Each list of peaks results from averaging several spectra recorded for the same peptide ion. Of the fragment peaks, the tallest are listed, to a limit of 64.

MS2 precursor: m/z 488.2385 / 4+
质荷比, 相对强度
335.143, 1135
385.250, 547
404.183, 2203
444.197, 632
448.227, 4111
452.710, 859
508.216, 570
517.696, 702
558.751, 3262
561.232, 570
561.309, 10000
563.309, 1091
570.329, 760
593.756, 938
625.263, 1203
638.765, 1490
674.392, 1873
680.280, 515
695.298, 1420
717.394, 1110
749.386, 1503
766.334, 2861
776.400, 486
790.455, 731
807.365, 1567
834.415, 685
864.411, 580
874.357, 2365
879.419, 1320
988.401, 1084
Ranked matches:
  KNPESHGGPPDC[+57.0215]ILLC[+57.0215]R 90%
Elemental formula: C81H132N26O26S2
Calculated monoisotopic mass: 1948.9248 Da
Share of listed intensity explained: 61%
Backbone bonds with an ion: 7 of 16
Interpreted peaks:
335.143  y2
404.183  b8^2
444.197  b9-NH3^2
448.227  y3
452.710  b9^2
558.751  b11^2
561.309  y4
638.765  b12^2
674.392  y5
695.298  b13^2
807.365  b8
834.415  y6

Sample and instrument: The sample analysed here came from Zea mays. Acquired with CID fragmentation.